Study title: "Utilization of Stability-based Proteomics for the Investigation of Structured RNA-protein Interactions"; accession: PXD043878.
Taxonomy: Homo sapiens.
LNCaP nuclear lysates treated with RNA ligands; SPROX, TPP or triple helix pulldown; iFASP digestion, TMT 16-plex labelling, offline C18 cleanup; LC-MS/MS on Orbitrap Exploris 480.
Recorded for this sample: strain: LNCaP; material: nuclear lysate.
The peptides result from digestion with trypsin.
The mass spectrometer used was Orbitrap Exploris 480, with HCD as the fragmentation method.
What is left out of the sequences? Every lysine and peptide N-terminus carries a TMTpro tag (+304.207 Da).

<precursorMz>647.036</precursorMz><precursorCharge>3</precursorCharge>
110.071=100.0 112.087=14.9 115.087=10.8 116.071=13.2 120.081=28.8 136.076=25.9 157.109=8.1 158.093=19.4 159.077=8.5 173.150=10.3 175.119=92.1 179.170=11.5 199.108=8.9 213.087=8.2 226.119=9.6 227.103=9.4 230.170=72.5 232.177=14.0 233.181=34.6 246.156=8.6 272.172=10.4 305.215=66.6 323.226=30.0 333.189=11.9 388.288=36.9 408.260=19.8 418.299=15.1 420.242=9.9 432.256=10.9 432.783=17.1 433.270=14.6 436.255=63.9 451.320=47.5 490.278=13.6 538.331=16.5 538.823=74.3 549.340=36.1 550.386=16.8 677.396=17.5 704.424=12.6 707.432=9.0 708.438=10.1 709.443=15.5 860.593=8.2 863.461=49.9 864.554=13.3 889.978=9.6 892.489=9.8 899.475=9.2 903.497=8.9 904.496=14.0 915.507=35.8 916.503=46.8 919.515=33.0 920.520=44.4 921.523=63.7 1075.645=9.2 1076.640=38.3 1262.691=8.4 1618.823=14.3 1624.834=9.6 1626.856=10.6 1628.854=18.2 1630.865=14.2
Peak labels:
| m/z | ion |
|---|---|
| 175.119 | y(1) +R |
| 246.156 | y(2) +A |
| 333.189 | y(3) +S |
| 432.256 | y(4) +V |
| 864.554 | y(5) +K |
| 432.783 | y(5)++ |
| 1076.640 | y(7) +PN[+0.9840] |
| 538.823 | y(7)++ |
| 1262.691 | y(9) +AD |
| 436.255 | b(1) +M |
| 549.340 | b(2) +L |
| 677.396 | b(3) +Q |
| 863.461 | b(5) +AD |
| 157.109 | y(1)-H2O |
| 158.093 | y(1)-NH3 |
| 408.260 | a(1) |
| 112.087 | immonium R-NH3 |
| 305.215 | whole tag |
Top hit: MLQADPN[+0.9840]KVSAR [99%]
Modified residues: deamidation on N7 | Matched intensity: 37% | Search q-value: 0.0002 | Protein: RNA-splicing ligase RtcB homolog (RTCB, Q9Y3I0) | Position in protein: 199-210 | Species: Homo sapiens | Residues the ladder does not order: A4-D5, P6-N7